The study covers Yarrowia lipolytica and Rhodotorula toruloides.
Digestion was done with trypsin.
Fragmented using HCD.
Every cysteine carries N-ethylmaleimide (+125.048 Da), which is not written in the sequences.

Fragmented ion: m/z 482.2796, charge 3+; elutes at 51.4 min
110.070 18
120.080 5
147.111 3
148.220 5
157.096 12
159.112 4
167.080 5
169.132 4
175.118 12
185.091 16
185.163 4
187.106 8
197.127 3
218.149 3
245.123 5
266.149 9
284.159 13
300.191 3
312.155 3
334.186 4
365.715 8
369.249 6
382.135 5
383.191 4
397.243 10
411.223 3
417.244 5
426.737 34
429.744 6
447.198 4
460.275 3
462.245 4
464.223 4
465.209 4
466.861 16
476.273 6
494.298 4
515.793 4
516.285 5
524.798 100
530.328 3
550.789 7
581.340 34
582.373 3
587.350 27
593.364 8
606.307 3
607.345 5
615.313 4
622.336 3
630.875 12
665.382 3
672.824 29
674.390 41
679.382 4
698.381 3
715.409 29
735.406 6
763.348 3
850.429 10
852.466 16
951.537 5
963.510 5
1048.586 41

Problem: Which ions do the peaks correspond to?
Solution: immonium H 110.07, a2 157.10, int. SV-CO 159.11, b2-H2O 167.08, int. PV-CO 169.13, y1 175.12, b2 185.09, int. SV 187.11, int. PV 197.13, b3-H2O 266.15, b3 284.16, int. SVI 300.19, int. PVH 334.19, b7++ 365.72, a4 369.25, b4 397.24, y3 417.24, y7++ 426.74, b8++ 429.74, int. PVHQ 462.25, y8++ 476.27, b5 494.30, y9-H2O++ 515.79, y9-NH3++ 516.29, y9++ 524.80, y4 530.33, y10++ 581.34, y5 587.35, b6 593.36, y11++ 630.88, y12-H2O++ 665.38, y12++ 674.39, y6-NH3 698.38, y6 715.41, y7 852.47, y8 951.54, y9 1048.59

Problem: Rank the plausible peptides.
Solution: PSVIPVHQGILER
Certainty: almost certain
Not ruled out: none

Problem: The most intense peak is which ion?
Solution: Peak at m/z 524.798, assigned y9++: the last 9 residues (PVHQGILER), charge 2+.

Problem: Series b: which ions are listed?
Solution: b2, b3, b4, b5, b6, b7 and b8.

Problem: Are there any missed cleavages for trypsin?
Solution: None.